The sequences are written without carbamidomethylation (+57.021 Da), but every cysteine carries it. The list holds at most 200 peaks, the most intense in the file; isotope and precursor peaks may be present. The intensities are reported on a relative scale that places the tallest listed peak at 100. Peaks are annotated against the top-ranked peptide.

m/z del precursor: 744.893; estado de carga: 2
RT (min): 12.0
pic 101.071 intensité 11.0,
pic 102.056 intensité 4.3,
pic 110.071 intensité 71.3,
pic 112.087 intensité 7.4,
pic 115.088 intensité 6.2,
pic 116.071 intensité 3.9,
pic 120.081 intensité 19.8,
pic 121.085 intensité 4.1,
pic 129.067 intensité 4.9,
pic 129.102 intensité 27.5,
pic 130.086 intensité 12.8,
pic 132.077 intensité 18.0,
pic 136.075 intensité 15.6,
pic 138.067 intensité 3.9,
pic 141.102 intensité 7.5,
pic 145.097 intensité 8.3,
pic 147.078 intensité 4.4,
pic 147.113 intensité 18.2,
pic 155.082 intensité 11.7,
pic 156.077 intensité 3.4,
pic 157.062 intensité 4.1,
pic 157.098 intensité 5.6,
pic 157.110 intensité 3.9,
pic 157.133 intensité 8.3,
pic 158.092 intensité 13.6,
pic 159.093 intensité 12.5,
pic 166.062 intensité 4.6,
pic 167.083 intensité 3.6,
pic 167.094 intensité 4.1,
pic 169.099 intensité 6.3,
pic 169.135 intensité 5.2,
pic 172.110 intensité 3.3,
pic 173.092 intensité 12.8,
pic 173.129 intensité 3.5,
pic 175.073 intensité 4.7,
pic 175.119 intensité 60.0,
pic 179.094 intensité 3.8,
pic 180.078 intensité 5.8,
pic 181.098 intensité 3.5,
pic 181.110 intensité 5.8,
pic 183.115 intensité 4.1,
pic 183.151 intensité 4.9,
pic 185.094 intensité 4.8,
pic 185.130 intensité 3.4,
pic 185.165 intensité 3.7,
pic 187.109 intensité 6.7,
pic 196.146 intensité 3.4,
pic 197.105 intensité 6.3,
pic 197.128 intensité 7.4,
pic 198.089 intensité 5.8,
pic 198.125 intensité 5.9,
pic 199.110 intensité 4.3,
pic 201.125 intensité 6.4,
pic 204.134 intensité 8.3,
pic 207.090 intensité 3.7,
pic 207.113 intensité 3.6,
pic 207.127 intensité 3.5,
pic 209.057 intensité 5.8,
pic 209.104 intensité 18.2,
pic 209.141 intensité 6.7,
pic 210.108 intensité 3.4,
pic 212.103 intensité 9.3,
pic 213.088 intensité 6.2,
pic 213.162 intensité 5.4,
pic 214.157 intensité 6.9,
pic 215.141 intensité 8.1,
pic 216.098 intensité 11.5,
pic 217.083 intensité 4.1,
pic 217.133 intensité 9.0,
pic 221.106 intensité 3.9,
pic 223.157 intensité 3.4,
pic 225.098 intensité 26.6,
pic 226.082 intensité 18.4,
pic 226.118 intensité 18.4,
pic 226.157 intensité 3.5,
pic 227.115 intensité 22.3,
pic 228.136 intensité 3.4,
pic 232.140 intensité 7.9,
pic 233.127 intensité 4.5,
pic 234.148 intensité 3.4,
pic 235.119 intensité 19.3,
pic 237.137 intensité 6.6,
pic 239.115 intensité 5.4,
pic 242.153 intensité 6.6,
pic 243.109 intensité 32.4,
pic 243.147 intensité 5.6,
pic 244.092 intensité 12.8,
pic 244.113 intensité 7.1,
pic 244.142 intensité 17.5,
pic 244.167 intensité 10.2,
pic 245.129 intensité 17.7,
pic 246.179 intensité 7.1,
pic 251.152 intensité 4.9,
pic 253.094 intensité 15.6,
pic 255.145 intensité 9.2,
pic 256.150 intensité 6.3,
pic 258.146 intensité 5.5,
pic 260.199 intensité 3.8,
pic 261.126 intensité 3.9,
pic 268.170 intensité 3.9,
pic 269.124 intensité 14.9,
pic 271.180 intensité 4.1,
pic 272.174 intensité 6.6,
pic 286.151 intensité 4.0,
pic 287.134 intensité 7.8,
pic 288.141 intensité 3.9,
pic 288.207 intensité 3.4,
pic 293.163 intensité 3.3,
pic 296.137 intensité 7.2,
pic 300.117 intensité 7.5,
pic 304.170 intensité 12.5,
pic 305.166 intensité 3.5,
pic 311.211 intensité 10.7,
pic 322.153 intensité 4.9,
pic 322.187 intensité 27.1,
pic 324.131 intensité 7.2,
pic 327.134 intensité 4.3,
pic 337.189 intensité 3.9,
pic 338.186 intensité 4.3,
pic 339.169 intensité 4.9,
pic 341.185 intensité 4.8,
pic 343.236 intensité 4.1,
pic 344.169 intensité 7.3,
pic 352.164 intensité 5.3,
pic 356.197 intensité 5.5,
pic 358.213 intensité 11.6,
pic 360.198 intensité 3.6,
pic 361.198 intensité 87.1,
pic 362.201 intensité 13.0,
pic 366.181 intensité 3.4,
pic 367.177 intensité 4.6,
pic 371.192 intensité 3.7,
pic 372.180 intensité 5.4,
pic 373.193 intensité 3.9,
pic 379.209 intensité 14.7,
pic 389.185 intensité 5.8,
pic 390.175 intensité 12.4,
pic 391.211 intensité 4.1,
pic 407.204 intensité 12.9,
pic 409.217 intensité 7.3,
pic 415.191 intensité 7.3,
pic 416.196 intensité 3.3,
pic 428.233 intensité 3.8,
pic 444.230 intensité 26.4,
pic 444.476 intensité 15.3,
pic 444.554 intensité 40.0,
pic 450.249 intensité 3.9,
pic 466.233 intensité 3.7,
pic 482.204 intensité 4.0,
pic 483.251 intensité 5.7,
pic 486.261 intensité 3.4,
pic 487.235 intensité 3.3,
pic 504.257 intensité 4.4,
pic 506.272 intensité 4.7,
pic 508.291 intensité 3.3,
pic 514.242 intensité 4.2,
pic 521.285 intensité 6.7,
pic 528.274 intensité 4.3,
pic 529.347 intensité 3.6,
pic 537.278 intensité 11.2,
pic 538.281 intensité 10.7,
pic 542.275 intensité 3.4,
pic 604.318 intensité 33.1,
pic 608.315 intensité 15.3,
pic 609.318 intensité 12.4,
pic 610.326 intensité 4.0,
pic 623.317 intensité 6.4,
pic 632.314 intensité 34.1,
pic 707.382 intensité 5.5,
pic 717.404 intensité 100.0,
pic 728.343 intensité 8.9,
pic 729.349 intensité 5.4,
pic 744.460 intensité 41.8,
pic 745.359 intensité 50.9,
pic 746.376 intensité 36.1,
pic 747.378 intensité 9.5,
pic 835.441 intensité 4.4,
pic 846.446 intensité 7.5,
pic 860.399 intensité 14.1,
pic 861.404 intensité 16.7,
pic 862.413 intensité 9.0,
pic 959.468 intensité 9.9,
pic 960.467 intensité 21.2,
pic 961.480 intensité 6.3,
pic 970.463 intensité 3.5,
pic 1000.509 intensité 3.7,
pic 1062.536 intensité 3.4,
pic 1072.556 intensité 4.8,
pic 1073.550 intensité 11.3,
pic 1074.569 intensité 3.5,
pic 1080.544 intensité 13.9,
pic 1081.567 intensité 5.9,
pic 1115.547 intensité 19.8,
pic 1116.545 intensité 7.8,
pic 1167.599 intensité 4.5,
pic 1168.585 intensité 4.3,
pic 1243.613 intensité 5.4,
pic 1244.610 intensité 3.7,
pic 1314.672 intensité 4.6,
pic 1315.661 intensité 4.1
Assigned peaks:
175.119,y1 +R
361.198,y2 +W
846.446,y7
1167.599,y10 +SPH
185.130,b2 +AI
322.187,b3 +H
409.217,b4 +S
506.272,b5 +P
157.110,y1-H2O
158.092,y1-NH3
344.169,y2-NH3
483.251,y8-H2O++
391.211,b4-H2O
157.133,a2
296.137,internal HTG
322.153,internal HSP
110.071,immonium H
112.087,immonium R-NH3
159.093,immonium W
362.201,y2 isotope
Suggested sequence: AIHSPHTGIVDWR (moderate)

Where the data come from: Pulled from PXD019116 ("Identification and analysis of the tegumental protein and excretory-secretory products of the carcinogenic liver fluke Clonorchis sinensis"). Organisms in this study: Rattus norvegicus and Clonorchis sinensis. Proteome characterisation of adult Clonorchis sinensis liver flukes, a carcinogenic parasite, to find excretory-secretory products, tegument proteins and outer surface proteins. Three fractions were each analysed once: 6-h culture supernatant, sequentially extracted tegument, and surface-biotinylated proteins purified by streptavidin. Recorded for this sample: time: adult stage. Digestion protease: trypsin. Mass spectrometer used: LTQ Orbitrap Elite.